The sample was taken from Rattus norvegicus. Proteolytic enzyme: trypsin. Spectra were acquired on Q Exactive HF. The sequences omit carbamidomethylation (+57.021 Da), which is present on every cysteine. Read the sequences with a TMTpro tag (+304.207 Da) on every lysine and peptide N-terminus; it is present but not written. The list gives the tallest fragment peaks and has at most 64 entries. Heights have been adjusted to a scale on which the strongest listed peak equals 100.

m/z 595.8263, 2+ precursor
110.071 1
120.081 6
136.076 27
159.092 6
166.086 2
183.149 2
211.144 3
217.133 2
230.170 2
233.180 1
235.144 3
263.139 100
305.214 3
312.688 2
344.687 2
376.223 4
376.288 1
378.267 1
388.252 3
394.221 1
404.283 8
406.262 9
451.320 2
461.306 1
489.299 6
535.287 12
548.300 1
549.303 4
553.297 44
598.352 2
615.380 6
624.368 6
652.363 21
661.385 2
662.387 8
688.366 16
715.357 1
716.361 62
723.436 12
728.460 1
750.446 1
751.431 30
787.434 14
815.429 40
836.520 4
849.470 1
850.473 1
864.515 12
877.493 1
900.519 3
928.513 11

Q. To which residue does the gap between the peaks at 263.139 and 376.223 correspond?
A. Observed difference: 113.084. Matching residue: leucine or isoleucine (L/I). Residue mass: 113.084.

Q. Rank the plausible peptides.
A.
* TM[Oxidation]YVLPF 90%
* TM[Oxidation]YVIPF 10%

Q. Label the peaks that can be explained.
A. 166.09 = y1; 263.14 = y2; 376.22 = y3; 406.26 = b1; 553.30 = b2; 716.36 = b3; 815.43 = b4; 928.51 = b5; 489.30 = b2-64; 535.29 = b2-18; 652.36 = b3-64; 751.43 = b4-64; 864.52 = b5-64; 378.27 = a1; 688.37 = a3; 787.43 = a4; 900.52 = a5; 183.15 = internal-LP-28; 211.14 = internal-LP; 120.08 = F immonium; 136.08 = Y immonium; 305.21 = cleaved tag

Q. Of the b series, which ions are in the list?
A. b1, b2, b3, b4 and b5.

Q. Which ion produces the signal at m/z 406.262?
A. Peak at m/z 406.262, assigned b1: the first residue (T), charge 1+.

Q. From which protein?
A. Phosphoenolpyruvate carboxykinase [GTP], mitochondrial (Pck2, F1LQJ7), residues 183 to 189; the same sequence is also encoded elsewhere (other genes: 2).